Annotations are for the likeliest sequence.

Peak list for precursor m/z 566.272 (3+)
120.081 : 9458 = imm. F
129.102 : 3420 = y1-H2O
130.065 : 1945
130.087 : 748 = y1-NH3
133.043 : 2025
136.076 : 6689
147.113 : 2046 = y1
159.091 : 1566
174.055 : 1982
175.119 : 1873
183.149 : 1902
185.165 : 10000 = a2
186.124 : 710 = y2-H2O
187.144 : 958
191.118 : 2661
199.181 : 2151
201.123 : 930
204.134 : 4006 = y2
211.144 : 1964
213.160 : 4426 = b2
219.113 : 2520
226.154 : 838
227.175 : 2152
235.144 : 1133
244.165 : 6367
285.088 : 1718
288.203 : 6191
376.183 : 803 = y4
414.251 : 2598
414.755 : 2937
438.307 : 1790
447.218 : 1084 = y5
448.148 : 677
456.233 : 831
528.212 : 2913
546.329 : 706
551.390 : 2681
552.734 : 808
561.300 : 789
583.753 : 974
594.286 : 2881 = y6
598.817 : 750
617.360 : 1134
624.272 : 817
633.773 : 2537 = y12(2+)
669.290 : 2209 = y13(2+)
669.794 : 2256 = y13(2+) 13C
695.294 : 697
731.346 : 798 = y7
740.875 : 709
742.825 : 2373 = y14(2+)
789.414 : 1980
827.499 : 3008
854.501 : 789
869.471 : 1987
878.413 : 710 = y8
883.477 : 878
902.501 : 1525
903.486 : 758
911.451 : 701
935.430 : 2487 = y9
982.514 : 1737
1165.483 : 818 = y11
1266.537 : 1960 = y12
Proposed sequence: LVFATDDGFHFAGDGK 99%
Elemental formula: C78H109N19O24
Theoretical neutral mass: 1695.7893 Da
Protein match: Integrin beta-2 (ITGB2, P05107)
Taxon: Homo sapiens
Observed mass: 1695.794 Da

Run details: The sample originates from Homo sapiens. Sample conditions: material: peripheral blood mononuclear cell nuclear extract; treatment: none (nuclear proteome); extract: nuclear extract, FASP digest; method: label-free, SAX fractionation; fraction: SAX pH 5. Fragmentation used: HCD.